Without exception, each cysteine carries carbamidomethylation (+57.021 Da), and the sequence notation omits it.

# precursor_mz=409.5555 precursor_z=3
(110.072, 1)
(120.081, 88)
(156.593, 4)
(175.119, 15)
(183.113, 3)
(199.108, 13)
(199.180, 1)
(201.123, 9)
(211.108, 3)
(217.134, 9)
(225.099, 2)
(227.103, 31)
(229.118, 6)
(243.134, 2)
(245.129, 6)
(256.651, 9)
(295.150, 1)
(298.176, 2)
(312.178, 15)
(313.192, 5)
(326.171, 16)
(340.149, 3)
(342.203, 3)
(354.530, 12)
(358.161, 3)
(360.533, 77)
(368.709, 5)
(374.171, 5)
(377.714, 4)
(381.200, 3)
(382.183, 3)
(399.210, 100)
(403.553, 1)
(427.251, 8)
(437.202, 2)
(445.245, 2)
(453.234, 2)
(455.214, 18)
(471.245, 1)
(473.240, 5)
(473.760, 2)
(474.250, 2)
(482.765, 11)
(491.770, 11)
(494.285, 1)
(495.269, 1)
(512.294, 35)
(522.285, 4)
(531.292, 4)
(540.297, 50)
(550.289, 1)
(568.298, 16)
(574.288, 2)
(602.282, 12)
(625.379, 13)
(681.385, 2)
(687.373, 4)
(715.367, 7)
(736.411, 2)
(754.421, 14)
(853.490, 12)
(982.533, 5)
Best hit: FPEVELLSHR [99%]
Modifications: none | Calculated mass: 1225.6455 Da | Precursor mass error: -0.7 ppm | Explained intensity: 96% | Bonds covered: 9 of 9
Annotated peaks: 110.072 -> imm. H | 120.081 -> imm. F | 156.593 -> y2(2+) | 175.119 -> y1 | 183.113 -> internal LS-18 | 199.108 -> internal PE-28 | 201.123 -> internal LS | 211.108 -> internal EV-18 | 217.134 -> a2 | 225.099 -> internal SH | 227.103 -> internal PE | 229.118 -> internal EV | 243.134 -> internal EL | 245.129 -> b2 | 256.651 -> y4(2+) | 295.150 -> y2-17 | 312.178 -> y2 | 313.192 -> y5(2+) | 326.171 -> internal PEV | 340.149 -> internal EVE-18 | 342.203 -> internal VEL | 358.161 -> internal EVE | 360.533 -> y9(3+) | 368.709 -> y6-18(2+) | 374.171 -> b3 | 377.714 -> y6(2+) | 381.200 -> y3-18 | 382.183 -> y3-17 | 399.210 -> y3 | 403.553 -> precursor-18(3+) | 427.251 -> y7(2+) | 445.245 -> a4 | 455.214 -> internal PEVE | 471.245 -> internal EVEL | 473.240 -> b4 | 482.765 -> y8-18(2+) | 491.770 -> y8(2+) | 494.285 -> y4-18 | 495.269 -> y4-17 | 512.294 -> y4 | 531.292 -> y9-18(2+) | 540.297 -> y9(2+) | 568.298 -> internal PEVEL | 574.288 -> a5 | 602.282 -> b5 | 625.379 -> y5 | 681.385 -> internal PEVELL | 687.373 -> a6 | 715.367 -> b6 | 736.411 -> y6-18 | 754.421 -> y6 | 853.490 -> y7 | 982.533 -> y8

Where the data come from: Recorded for this sample: run type: standard. Fragmented using HCD. Origin: chemical peptide synthesis.